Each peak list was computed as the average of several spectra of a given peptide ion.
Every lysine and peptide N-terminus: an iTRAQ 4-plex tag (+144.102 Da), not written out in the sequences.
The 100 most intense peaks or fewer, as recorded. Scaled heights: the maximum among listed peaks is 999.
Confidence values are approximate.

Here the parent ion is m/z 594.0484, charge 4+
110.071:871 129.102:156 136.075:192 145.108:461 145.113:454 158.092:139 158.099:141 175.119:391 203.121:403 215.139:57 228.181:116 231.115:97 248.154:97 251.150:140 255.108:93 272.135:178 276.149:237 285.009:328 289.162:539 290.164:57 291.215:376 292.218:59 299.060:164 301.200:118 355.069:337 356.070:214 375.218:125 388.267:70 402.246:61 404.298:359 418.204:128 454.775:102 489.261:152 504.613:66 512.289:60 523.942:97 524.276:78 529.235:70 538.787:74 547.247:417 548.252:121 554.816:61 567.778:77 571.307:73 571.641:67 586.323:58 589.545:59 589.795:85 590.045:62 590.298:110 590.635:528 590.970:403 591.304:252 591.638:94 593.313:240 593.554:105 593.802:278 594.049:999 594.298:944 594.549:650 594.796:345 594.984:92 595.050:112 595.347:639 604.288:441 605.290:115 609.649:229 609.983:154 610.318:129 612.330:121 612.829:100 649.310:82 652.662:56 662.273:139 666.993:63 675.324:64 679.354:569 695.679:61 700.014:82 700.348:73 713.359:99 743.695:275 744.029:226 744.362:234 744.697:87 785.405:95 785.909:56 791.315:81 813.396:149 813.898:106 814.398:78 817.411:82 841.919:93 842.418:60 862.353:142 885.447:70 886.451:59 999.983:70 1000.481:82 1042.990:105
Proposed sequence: MVNDAEKYKAEDEENR - secure, 99%
Intensity explained: 55%
Bonds covered: 15 of 15
Order not fixed by the main ion series: none
Ions assigned: 136.075 Y immonium, 145.108 cleaved tag, 158.092 y1-NH3, 175.119 y1, 248.154 a1, 272.135 y2-NH3, 276.149 b1, 289.162 y2, 290.164 y2 iso1, 375.218 b2, 402.246 internal EK, 418.204 y3, 489.261 b3, 504.613 b9(3+), 523.942 y10(3+), 524.276 y10(3+) iso1, 529.235 y4-H2O, 538.787 b7(2+), 547.247 y4, 548.252 y4 iso1, 567.778 y8(2+), 571.307 b11(3+), 571.641 b11(3+) iso1, 589.545 prec-H2O(4+), 589.795 prec-NH3(4+), 590.045 prec-NH3(4+) iso1, 590.298 prec-NH3(4+) iso2, 590.635 y12(3+), 590.970 y12(3+) iso1, 591.304 y12(3+) iso2, 591.638 y12(3+) iso3, 594.049 prec(4+), 594.298 prec(4+) iso1, 594.549 prec(4+) iso2, 594.796 prec(4+) iso3, 604.288 b4, 605.290 b4 iso1, 609.649 b12(3+), 609.983 b12(3+) iso1, 610.318 b12(3+) iso2, 649.310 y9(2+), 652.662 b13(3+), 662.273 y5, 666.993 y14(3+), 675.324 b5, 695.679 b14(3+), 700.014 y15(3+), 700.348 y15(3+) iso1, 785.405 y10(2+), 785.909 y10(2+) iso1, 791.315 y6, 862.353 y7, 885.447 y12(2+), 999.983 y14(2+), 1000.481 y14(2+) iso1

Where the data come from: Species of origin: Plasmodium falciparum. Acquired with HCD fragmentation.